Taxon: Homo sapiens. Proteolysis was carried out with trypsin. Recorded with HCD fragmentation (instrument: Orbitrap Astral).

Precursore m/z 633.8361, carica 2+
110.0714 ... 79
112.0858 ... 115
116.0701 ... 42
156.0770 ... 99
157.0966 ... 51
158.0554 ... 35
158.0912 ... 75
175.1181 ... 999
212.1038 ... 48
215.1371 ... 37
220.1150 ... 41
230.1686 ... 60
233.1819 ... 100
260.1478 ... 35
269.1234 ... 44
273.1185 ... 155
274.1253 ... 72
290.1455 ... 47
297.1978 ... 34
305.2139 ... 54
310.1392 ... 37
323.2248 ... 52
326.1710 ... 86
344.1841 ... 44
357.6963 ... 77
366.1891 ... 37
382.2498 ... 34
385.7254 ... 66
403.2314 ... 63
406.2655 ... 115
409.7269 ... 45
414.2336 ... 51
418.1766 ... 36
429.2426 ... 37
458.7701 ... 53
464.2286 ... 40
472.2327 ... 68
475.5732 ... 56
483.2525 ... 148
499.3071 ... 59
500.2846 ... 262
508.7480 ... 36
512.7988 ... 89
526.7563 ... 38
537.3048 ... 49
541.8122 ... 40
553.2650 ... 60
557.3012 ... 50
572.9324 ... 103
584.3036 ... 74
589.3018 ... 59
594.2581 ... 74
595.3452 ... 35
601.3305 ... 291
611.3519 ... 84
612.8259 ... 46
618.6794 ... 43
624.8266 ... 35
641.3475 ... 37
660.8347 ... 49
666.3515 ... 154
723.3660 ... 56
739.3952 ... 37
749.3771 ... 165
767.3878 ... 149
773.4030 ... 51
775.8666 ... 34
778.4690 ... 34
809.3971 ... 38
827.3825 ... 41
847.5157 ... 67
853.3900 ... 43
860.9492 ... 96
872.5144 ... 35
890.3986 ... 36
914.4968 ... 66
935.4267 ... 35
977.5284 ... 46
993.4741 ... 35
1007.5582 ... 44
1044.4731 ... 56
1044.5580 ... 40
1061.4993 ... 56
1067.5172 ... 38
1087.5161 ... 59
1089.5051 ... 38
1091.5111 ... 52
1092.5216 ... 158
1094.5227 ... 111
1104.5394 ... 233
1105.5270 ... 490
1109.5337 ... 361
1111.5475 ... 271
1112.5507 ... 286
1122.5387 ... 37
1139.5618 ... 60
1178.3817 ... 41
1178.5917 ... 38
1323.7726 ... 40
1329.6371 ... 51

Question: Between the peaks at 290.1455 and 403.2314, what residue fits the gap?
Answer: The difference is 113.0859, which corresponds to leucine or isoleucine (L/I), residue mass 113.0841.

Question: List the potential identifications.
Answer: [TMTpro]-TMETPLDR
Match probability: 99%

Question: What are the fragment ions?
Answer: 112.09 imm(R-NH3), 158.09 y1-NH3, 175.12 y1, 273.12 y2-NH3, 290.15 y2, 305.21 whole tag, 326.17 int(PLD), 403.23 y3, 406.27 b1, 483.25 y4-NH3, 500.28 y4, 537.30 b2, 584.30 y5-NH3, 601.33 y5, 624.83 prec-H2O^2+, 666.35 b3, 739.40 a4, 749.38 b4-H2O, 767.39 b4, 977.53 b6

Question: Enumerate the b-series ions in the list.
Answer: b1, b2, b3, b4 and b6.

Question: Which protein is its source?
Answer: Protocadherin-9 (PCDH9, Q9HC56), residues 791 to 798.

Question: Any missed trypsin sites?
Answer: There are none.